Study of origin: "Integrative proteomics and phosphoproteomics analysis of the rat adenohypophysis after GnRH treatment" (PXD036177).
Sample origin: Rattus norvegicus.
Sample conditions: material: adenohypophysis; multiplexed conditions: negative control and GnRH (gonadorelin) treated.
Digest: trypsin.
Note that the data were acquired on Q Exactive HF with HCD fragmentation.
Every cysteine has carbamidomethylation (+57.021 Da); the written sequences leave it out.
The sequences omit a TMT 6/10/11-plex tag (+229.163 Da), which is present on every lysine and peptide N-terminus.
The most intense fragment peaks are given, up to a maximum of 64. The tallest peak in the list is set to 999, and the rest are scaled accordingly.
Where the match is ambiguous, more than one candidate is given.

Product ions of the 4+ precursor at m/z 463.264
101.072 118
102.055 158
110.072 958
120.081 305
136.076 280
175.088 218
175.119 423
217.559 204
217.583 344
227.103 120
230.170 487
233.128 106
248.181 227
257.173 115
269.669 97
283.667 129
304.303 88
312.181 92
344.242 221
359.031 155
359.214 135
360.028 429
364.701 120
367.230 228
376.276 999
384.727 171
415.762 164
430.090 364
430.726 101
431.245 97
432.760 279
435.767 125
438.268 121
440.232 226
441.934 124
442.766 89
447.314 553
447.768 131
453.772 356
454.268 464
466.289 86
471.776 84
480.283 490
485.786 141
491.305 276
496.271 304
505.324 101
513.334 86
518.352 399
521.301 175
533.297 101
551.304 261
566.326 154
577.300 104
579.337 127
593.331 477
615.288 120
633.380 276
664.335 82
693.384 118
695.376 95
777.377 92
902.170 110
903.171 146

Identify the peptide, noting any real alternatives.
EKNEPEM[+15.9949]AAK, 99%

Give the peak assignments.
  102.06 immonium E
  230.17 cleaved tag
  359.21 b1
  376.28 y1
  415.76 b3++
  447.31 y2
  480.28 b4++
  518.35 y3
  593.33 b6++

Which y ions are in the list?
y1, y2 and y3.

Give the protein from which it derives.
Alpha-2-macroglobulin receptor-associated protein (Lrpap1, Q99068), residues 41 to 50.